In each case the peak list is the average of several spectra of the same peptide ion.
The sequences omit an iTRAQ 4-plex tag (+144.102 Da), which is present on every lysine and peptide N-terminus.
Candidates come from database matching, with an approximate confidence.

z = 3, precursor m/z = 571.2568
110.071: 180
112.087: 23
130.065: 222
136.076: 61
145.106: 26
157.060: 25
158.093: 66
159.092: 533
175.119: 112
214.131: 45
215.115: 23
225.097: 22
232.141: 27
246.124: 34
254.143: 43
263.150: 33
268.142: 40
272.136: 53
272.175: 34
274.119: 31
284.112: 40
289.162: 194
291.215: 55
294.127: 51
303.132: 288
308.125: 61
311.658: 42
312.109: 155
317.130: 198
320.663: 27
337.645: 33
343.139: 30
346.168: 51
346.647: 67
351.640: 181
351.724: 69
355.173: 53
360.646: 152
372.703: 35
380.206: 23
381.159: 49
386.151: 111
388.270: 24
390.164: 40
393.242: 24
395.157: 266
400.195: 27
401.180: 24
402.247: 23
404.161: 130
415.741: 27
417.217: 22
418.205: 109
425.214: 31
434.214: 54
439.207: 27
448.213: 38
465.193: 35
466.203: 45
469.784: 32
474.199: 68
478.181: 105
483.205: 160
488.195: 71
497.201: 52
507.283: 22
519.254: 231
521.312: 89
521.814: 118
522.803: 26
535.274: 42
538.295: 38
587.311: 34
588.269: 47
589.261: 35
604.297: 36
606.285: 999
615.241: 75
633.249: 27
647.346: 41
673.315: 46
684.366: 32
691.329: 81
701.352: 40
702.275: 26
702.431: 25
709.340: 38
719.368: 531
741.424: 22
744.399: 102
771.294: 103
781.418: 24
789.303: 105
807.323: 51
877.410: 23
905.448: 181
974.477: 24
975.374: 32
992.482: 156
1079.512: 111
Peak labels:
175.119 → y1 +R
232.141 → y2 +G
289.162 → y3 +G
418.205 → y4 +E
519.254 → y5 +T
606.285 → y6 +S
719.368 → y7 +L
905.448 → y8 +W
992.482 → y9 +S
1079.512 → y10 +S
312.109 → b1 +S[+79.9663]
633.249 → b4 +PSH
317.130 → b4++
360.646 → b5++ +S
807.323 → b6 +S
404.161 → b6++
497.201 → b7++ +W
158.093 → y1-NH3
214.131 → y2-H2O
215.115 → y2-NH3
272.136 → y3-NH3
400.195 → y4-H2O
401.180 → y4-NH3
588.269 → y6-H2O
589.261 → y6-NH3
701.352 → y7-H2O
974.477 → y9-H2O
478.181 → b3-H2O
535.274 → b4-H3PO4
615.241 → b4-H2O
268.142 → b4-H3PO4++
308.125 → b4-H2O++
702.275 → b5-H2O
311.658 → b5-H3PO4++
351.640 → b5-H2O++
709.340 → b6-H3PO4
789.303 → b6-H2O
355.173 → b6-H3PO4++
395.157 → b6-H2O++
448.213 → b7-H3PO4++
488.195 → b7-H2O++
284.112 → a1
225.097 → internal-SH
246.124 → internal-SW-CO
274.119 → internal-SW
110.071 → imm. H
112.087 → imm. R-NH3
159.092 → imm. W
145.106 → intact tag
Top candidate: S[+79.9663]PSHSSWLSTEGGR (almost certain, 99%)
Modified residues: phosphorylation on S1
Chemical formula: C66[13C]3H107N21[15N]O27P
Theoretical neutral mass: 1710.7485 Da
Protein: Rab11 family-interacting protein 5 (Rab11fip5, Q8R361)
Location: 278-291
Organism: Mus musculus

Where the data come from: The sample was obtained from Mus musculus. Fragmentation type: HCD.